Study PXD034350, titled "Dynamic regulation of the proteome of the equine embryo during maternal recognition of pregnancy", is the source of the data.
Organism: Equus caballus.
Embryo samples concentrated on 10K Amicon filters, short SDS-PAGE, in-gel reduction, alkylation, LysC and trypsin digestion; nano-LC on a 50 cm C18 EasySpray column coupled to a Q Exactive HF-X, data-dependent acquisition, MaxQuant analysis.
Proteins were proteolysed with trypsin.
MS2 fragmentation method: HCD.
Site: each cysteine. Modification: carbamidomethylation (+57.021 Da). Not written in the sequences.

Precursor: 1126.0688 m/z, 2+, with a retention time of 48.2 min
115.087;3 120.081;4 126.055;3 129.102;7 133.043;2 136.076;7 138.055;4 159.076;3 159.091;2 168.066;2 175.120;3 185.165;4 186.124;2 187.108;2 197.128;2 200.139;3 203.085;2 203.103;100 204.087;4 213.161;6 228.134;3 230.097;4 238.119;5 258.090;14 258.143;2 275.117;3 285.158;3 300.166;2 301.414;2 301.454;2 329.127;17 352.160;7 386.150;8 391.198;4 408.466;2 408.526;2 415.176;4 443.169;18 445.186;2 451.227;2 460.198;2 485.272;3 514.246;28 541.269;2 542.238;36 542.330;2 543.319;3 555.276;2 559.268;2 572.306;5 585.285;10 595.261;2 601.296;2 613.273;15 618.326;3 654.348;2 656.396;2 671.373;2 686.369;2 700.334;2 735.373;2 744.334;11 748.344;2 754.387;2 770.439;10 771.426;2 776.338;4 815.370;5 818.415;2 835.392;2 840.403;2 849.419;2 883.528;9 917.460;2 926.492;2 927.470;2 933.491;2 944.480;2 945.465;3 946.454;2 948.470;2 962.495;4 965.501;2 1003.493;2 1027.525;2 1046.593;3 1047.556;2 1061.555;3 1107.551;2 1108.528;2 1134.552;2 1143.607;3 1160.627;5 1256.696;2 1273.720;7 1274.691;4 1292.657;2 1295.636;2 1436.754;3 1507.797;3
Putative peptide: IVVSSGLNIYNLYAPCAGGVPS
Reliability: confident
Could also be: none close
Chemical formula: C101H159N25O31S | Share of listed intensity explained: 52% | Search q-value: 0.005
Ions assigned: 203.103: y_2; 744.334: y_8; 815.370: y_9; 213.161: b_2; 543.319: b_6; 656.396: b_7; 770.439: b_8; 883.528: b_9; 1046.593: b_10; 1160.627: b_11; 1273.720: b_12; 1436.754: b_13; 1507.797: b_14; 1143.607: b_11-NH3; 1256.696: b_12-NH3; 185.165: a_2; 258.143: internal SGL; 285.158: internal GLN; 329.127: internal APC; 386.150: internal PCAG; 391.198: internal NIY; 443.169: internal PCAGG; 542.238: internal PCAGGV; 133.043: imm C(cam); 136.076: imm Y